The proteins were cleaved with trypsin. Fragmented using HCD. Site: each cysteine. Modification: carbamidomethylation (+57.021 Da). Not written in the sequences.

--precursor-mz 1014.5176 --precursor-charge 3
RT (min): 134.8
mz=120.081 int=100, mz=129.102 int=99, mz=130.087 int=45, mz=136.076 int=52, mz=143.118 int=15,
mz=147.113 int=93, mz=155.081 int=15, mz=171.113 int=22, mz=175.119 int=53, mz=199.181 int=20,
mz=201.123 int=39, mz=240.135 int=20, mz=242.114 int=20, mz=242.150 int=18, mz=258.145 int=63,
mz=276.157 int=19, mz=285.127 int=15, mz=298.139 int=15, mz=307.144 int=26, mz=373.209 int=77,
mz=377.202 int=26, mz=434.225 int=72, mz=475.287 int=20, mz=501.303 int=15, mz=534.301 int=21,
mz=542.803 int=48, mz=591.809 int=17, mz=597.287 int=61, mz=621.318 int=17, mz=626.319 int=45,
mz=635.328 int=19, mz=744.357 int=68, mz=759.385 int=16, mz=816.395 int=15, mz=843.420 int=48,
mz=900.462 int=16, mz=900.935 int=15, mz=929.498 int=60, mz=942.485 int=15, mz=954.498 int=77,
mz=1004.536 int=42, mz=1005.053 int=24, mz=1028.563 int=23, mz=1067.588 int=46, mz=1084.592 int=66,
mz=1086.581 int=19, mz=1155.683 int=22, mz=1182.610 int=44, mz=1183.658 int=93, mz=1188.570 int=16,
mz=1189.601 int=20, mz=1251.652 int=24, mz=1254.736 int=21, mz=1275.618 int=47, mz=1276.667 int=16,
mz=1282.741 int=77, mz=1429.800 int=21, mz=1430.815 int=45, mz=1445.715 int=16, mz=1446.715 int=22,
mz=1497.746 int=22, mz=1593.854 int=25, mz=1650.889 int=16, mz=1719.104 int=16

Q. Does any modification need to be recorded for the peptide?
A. No, none.

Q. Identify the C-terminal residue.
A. It is lysine (K).

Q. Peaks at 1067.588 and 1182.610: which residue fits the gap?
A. The peaks are 115.022 apart, matching aspartate (D) with residue mass 115.027.

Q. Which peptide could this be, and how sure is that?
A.
#1 LQGAREDALLDSVEVGLSCVGLEEKPEK (confident, 99%)

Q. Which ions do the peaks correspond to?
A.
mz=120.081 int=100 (?), mz=129.102 int=99 (y1-H2O), mz=130.087 int=45 (y1-NH3), mz=136.076 int=52 (?), mz=143.118 int=15 (?),
mz=147.113 int=93 (y1), mz=155.081 int=15 (?), mz=171.113 int=22 (?), mz=175.119 int=53 (?), mz=199.181 int=20 (?),
mz=201.123 int=39 (?), mz=240.135 int=20 (?), mz=242.114 int=20 (?), mz=242.150 int=18 (b2), mz=258.145 int=63 (y2-H2O),
mz=276.157 int=19 (y2), mz=285.127 int=15 (?), mz=298.139 int=15 (?), mz=307.144 int=26 (?), mz=373.209 int=77 (y3),
mz=377.202 int=26 (?), mz=434.225 int=72 (?), mz=475.287 int=20 (?), mz=501.303 int=15 (y4), mz=534.301 int=21 (b10++),
mz=542.803 int=48 (?), mz=591.809 int=17 (b11++), mz=597.287 int=61 (?), mz=621.318 int=17 (?), mz=626.319 int=45 (b12-H2O++),
mz=635.328 int=19 (b12++), mz=744.357 int=68 (?), mz=759.385 int=16 (y6), mz=816.395 int=15 (?), mz=843.420 int=48 (?),
mz=900.462 int=16 (?), mz=900.935 int=15 (?), mz=929.498 int=60 (y8), mz=942.485 int=15 (?), mz=954.498 int=77 (b9),
mz=1004.536 int=42 (?), mz=1005.053 int=24 (?), mz=1028.563 int=23 (y9), mz=1067.588 int=46 (b10), mz=1084.592 int=66 (?),
mz=1086.581 int=19 (?), mz=1155.683 int=22 (?), mz=1182.610 int=44 (b11), mz=1183.658 int=93 (?), mz=1188.570 int=16 (y10),
mz=1189.601 int=20 (?), mz=1251.652 int=24 (b12-H2O), mz=1254.736 int=21 (?), mz=1275.618 int=47 (y11), mz=1276.667 int=16 (?),
mz=1282.741 int=77 (?), mz=1429.800 int=21 (?), mz=1430.815 int=45 (?), mz=1445.715 int=16 (y13), mz=1446.715 int=22 (y13 iso1),
mz=1497.746 int=22 (b14), mz=1593.854 int=25 (?), mz=1650.889 int=16 (?), mz=1719.104 int=16 (?)